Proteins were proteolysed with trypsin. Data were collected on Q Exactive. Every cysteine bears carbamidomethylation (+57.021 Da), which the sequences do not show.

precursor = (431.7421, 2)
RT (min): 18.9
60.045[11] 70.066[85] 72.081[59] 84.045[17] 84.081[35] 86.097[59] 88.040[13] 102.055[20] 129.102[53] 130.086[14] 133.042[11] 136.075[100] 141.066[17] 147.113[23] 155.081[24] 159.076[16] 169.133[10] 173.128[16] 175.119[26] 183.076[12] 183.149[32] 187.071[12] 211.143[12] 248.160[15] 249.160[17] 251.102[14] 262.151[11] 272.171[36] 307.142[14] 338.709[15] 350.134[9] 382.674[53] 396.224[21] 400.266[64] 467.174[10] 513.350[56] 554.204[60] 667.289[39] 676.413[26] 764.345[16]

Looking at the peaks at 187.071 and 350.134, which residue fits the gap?
The separation is 163.063, consistent with tyrosine (Y) at residue mass 163.063.

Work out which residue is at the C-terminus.
Residue: arginine (R).

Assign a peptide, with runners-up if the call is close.
ADYIKPR, probability 0.99

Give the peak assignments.
y1 175.12, y2 272.17, y3 400.27, y4 513.35, y5 676.41, y5^2 338.71, y6^2 396.22, b2 187.07, b3 350.13, a2 159.08, Imm-P 70.07, Imm-K-NH3 84.08, Imm-L/I 86.10, Imm-D 88.04, Imm-Y 136.08
Likely also present: VPLSCCK, charge 2, m/z 432.21; its peaks: y1 147.11, y2 307.14, y3 467.17, y4 554.20, y5 667.29, y6 764.35